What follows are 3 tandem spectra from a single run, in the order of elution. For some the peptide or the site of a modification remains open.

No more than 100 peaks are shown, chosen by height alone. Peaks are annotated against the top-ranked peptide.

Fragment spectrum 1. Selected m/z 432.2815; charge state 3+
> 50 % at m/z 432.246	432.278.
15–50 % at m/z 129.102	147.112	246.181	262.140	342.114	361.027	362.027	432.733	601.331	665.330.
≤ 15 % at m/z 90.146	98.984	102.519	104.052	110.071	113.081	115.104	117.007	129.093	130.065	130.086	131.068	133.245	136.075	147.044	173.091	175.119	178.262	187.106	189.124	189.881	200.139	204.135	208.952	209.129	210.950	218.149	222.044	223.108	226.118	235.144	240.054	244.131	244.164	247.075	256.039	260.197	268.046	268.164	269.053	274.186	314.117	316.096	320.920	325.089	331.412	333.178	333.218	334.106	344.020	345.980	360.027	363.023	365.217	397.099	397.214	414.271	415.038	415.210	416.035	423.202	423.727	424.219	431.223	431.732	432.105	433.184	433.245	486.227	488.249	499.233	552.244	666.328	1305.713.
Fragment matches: no ion series assigned
Proposed sequence: no reliable match

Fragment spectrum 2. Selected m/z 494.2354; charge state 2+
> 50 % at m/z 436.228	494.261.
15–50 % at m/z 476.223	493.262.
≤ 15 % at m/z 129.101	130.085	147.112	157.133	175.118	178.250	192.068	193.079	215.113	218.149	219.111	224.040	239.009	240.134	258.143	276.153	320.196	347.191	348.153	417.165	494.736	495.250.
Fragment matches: no ion series assigned
Proposed sequence: no peptide assigned

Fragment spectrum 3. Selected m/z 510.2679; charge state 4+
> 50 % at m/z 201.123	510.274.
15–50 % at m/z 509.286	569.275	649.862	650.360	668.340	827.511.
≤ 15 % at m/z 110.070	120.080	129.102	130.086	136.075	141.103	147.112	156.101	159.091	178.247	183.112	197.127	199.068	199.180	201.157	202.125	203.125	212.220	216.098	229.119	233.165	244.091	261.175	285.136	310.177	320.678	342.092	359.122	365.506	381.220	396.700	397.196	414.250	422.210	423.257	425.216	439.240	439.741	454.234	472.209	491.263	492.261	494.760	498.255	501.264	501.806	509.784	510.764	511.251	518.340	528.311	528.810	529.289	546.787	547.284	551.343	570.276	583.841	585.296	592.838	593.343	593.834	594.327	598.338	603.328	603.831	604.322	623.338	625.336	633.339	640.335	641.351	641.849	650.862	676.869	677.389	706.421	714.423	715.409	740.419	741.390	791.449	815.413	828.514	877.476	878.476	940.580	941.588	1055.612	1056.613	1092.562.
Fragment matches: no ion series assigned
Proposed sequence: no peptide assigned

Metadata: Recorded for this sample: organism: Saccharomyces cerevisiae. Digestion protease: trypsin. The technique used to fragment the peptides was HCD.